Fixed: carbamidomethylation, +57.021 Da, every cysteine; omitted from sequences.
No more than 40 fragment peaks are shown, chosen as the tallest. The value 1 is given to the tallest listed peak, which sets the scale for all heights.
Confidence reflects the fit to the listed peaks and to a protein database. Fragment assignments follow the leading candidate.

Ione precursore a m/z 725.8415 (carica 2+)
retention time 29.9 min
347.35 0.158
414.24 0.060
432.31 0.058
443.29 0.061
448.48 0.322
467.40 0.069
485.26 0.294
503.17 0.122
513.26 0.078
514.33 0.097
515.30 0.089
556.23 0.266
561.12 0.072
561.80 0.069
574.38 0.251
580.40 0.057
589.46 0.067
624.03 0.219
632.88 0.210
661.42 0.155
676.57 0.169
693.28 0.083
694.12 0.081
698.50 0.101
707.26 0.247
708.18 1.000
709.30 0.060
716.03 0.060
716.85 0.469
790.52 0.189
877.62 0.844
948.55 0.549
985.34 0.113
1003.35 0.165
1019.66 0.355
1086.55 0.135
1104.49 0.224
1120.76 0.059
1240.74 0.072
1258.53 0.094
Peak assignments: y3 = 347.35; b5-18 = 414.24; b5 = 432.31; y4 = 448.48; b6-18 = 485.26; b6 = 503.17; b7-18 = 556.23; y11^2+ = 561.12; b7 = 574.38; y12-18^2+ = 580.40; y12^2+ = 589.46; y13-18^2+ = 624.03; y13^2+ = 632.88; b8 = 661.42; y6 = 676.57; precursor-18^2+ = 716.85; y7 = 790.52; y8 = 877.62; y9 = 948.55; b11 = 1003.35; y10 = 1019.66; b12-18 = 1086.55; b12 = 1104.49; y11 = 1120.76; b14-18 = 1258.53
Possible identities:
- ADSGTAASNDLTTAR | 99%
Molecular formula: C56H95N19O26 | Theoretical neutral mass: 1449.6696 Da | Error: -0.8 ppm | Intensity explained: 71% | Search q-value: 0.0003 | Source protein: NOT1 (Tb10.70.6450, Q38C90) | Precursor neutral mass: 1449.668 Da | Order not shown by the fragments: A1-D2, D10-L11, T13-R15

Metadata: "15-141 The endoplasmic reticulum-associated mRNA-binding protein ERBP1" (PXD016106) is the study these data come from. Derived from Trypanosoma brucei. Sample details: material: bloodstream-form cells, affinity-purified protein complexes; extract: tandem affinity purification eluate. Enzymatic digestion was performed using trypsin. Acquisition: CID on LTQ Orbitrap. The fragment scans are low resolution (about ±0.5 m/z).